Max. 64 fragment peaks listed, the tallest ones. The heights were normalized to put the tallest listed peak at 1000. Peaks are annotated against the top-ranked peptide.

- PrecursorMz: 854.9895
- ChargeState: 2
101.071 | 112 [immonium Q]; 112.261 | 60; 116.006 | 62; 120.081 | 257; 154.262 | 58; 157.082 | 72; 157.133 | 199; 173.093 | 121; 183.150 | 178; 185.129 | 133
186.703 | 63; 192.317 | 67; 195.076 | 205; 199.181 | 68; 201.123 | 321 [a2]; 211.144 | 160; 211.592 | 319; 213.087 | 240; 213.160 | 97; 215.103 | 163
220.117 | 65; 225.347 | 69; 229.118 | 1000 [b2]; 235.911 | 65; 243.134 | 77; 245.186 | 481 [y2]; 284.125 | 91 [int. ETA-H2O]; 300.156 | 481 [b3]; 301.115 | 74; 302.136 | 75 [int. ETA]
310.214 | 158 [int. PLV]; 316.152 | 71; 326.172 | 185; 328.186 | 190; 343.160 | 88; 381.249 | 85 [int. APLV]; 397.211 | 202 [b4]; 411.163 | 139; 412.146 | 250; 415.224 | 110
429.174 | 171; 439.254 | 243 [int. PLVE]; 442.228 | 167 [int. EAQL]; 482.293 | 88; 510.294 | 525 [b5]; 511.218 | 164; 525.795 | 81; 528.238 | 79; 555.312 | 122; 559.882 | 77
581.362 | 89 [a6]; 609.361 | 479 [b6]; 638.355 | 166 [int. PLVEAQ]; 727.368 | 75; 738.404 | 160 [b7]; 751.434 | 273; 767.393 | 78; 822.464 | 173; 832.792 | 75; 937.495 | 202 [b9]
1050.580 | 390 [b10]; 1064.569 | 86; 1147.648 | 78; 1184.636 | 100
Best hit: VEAPLVEAQLIETALL
Match probability: 99%
Could also be: -
PTMs: none
Formula: C78H133N17O25
Calculated mass: 1707.9659 Da
Intensity explained: 49%
Order not fixed by the main ion series: V1-E2, A8-Q9, I11-A14

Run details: The sample was obtained from Bacillus subtilis subsp. subtilis str. 168. Conditions of this sample: strain: 168. Proteins were subjected to digestion with trypsin. Spectra from Q Exactive.